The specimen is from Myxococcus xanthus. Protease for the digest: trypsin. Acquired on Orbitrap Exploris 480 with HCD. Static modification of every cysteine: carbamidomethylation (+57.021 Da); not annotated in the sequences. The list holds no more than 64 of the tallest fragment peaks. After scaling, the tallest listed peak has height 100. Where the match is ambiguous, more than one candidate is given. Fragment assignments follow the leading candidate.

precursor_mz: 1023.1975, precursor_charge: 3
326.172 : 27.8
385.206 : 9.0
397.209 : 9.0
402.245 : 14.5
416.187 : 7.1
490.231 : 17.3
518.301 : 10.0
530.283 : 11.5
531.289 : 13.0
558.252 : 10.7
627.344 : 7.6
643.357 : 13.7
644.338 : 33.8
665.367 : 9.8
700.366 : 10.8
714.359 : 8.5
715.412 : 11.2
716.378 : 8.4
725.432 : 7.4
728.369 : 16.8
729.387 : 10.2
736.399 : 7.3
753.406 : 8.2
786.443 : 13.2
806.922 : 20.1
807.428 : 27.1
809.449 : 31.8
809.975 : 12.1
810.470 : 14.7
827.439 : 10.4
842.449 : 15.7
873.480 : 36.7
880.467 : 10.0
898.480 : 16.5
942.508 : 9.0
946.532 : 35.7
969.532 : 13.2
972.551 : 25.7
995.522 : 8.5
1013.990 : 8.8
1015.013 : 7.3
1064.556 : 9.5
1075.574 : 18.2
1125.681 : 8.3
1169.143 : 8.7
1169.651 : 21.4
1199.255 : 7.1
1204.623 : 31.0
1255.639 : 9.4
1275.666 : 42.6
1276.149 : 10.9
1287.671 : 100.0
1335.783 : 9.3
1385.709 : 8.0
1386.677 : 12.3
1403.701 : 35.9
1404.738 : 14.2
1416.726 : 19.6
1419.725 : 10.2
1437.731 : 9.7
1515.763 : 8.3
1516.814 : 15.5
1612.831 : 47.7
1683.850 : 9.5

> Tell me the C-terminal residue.
That is arginine (R).

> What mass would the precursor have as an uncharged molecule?
Computed: 3066.571 Da. Method: (m/z − 1.00728) × 3.

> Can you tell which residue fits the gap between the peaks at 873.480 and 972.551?
Measured gap 99.071 versus residue mass 99.068: a match to valine (V).

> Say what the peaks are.
326.172  int(PVE)
385.206  b4
397.209  int(EAPV)
402.245  y4
531.289  y5
627.344  b6
644.338  y13++
715.412  y7
728.369  b7
786.443  y8
806.922  y16++
807.428  y16++ isotope
809.449  b8-H2O
827.439  b8
842.449  y17++
873.480  y9
880.467  b9-H2O
898.480  b9
969.532  b10
972.551  y10
1255.639  b14
1287.671  y13
1416.726  y14
1437.731  b16-H2O
1515.763  y15
1612.831  y16
1683.850  y17

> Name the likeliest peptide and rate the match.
{"ALAELETVAAGGTAEAPVEPSMVSAAIEGLGR": 0.90}

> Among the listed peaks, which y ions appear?
y4, y5, y7, y8, y9, y10, y13, y14, y15, y16 and y17.

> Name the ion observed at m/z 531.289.
m/z 531.289 corresponds to y5, i.e. the last 5 residues (EGLGR), charge 1+.

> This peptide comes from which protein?
Uncharacterized protein (BHS09_00635, A0AAF1D7Z5), residues 1685 to 1716; the same sequence is also encoded elsewhere (other genes: 1).

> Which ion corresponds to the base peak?
The ion y13 gives the peak at m/z 1287.671; it corresponds to the last 13 residues (PSMVSAAIEGLGR), charge 1+.